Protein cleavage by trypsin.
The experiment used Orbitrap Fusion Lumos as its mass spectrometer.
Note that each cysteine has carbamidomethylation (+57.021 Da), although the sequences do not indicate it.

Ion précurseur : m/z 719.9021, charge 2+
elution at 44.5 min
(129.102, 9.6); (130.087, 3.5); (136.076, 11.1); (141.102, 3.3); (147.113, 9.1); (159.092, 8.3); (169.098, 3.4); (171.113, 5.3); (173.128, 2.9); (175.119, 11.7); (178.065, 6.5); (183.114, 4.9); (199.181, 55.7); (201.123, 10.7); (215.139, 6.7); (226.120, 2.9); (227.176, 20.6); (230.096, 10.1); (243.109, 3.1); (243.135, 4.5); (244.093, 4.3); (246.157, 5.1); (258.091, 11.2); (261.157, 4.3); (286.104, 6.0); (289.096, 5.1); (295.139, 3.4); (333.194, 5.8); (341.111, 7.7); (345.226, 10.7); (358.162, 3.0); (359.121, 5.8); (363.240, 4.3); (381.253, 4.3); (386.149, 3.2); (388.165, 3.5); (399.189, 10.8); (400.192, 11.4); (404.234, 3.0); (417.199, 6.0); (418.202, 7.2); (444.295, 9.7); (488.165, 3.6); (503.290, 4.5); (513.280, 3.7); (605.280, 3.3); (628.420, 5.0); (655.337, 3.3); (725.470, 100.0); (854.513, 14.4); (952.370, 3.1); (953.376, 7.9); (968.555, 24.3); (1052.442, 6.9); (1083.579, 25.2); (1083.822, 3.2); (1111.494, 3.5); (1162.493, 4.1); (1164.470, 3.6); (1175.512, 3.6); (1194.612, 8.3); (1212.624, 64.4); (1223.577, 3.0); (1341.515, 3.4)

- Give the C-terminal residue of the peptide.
  Arginine, written R.

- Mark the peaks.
  141.10 (internal PA-CO), 169.10 (internal PA), 171.11 (internal VA), 175.12 (y1), 199.18 (a2), 215.14 (internal IE-CO), 227.18 (b2), 243.14 (internal IE), 244.09 (internal NE), 246.16 (y2), 341.11 (internal EDN-H2O), 345.23 (y3), 358.16 (internal IED), 359.12 (internal EDN), 363.24 (y7^2+), 381.25 (internal PALV), 444.30 (y4), 488.17 (internal EDNE), 628.42 (y6), 725.47 (y7), 854.51 (y8), 968.56 (y9), 1083.58 (y10), 1194.61 (y11-H2O), 1212.62 (y11)

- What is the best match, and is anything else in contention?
    LIEDNEPALVVAR - 0.99

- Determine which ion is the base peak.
  The ion y7 gives the peak at m/z 725.470; it corresponds to the last 7 residues (PALVVAR), charge 1+.

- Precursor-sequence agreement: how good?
  +4.8 ppm, based on a calculated m/z of 719.8986.

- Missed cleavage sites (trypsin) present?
  There are none.

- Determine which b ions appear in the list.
  b2.